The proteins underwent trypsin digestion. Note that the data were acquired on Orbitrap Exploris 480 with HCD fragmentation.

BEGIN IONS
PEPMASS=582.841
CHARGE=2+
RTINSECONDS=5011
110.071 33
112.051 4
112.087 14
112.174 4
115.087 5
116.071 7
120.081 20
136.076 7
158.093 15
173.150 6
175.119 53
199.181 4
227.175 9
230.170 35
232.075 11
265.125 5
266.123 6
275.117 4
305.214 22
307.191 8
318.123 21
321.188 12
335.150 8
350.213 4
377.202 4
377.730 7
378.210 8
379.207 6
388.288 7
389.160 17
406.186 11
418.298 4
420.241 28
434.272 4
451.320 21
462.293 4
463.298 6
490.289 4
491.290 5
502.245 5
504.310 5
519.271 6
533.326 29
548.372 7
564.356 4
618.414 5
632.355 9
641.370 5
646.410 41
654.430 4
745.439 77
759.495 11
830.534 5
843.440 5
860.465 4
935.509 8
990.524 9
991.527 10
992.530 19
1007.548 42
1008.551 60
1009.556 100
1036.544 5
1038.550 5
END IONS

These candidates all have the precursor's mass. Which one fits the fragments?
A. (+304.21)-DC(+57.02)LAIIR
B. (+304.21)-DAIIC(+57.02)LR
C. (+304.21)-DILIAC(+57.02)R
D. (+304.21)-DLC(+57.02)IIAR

Answer: C

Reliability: 0.99
Identified fragments:
| m/z | ion |
|---|---|
| 112.087 | imm R-NH3 |
| 158.093 | y1-NH3+ |
| 175.119 | y1+ |
| 305.214 | cleaved tag |
| 318.123 | y2-NH3+ |
| 335.150 | y2+ |
| 389.160 | y3-NH3+ |
| 406.186 | y3+ |
| 420.241 | b1+ |
| 502.245 | y4-NH3+ |
| 519.271 | y4+ |
| 533.326 | b2+ |
| 618.414 | a3+ |
| 632.355 | y5+ |
| 646.410 | b3+ |
| 745.439 | y6+ |
| 759.495 | b4+ |
| 830.534 | b5+ |